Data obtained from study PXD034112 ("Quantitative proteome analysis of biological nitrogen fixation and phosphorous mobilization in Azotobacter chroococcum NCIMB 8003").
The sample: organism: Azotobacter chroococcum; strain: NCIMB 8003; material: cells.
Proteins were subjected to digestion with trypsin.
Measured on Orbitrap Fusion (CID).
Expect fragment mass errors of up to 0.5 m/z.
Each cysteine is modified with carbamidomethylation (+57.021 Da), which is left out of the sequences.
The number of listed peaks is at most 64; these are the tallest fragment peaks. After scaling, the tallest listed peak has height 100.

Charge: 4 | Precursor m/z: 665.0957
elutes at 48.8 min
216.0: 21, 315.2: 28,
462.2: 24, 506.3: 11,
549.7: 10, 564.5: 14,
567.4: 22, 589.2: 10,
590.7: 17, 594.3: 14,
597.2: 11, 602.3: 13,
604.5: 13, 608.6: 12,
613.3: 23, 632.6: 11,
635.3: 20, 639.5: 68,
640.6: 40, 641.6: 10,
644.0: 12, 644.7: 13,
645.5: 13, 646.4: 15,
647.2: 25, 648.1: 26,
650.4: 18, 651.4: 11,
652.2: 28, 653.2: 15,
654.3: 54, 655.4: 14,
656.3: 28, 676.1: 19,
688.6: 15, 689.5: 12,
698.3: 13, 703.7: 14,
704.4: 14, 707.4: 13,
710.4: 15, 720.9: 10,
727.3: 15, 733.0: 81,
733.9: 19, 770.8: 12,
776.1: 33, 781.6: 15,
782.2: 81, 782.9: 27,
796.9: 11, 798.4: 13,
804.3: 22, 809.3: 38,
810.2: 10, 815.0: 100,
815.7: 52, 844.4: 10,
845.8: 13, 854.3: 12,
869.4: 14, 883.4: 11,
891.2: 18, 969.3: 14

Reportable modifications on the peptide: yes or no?
No, none.

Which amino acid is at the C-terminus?
K, lysine.

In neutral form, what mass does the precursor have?
The m/z less the proton mass (1.00728), all multiplied by 4, is 2656.354 Da.

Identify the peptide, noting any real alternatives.
* SQVFSTADDNQNAVTIHVLQGERK (99%)

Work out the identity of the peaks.
216.0: b2
315.2: b3
462.2: b4
650.4: b6
654.3: b12(2+)
676.1: y12(2+)
733.0: y13(2+) or y20(3+)
782.2: y21(3+)
796.9: y14(2+)
815.0: y22(3+)
854.3: y15(2+)
969.3: y17(2+)

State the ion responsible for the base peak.
At m/z 815.0: y22(3+), corresponding to the last 22 residues (VFSTADDNQNAVTIHVLQGERK), charge 3+.